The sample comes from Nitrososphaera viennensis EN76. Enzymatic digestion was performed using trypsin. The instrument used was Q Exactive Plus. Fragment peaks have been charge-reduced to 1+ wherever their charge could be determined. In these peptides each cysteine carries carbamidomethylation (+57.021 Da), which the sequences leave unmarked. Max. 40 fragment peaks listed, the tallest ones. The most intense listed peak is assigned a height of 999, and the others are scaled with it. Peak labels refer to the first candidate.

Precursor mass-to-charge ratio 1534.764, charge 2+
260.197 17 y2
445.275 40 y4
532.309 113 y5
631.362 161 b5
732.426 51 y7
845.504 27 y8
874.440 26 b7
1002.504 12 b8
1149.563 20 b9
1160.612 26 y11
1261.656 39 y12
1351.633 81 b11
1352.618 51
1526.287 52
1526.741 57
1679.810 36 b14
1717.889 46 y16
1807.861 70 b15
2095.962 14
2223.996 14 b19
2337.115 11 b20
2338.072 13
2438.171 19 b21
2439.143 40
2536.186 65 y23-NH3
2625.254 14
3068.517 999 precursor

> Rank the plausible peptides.
FVRIDNEQFSDNTLQTGEELTVSGQLK (confident)

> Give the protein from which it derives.
Ammonia monooxygenase subunit B (amoB, A0A060HVN7), residues 41 to 67.

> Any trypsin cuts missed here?
1 left uncut: after R3.

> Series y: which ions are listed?
y2, y4, y5, y7, y8, y11, y12 and y16.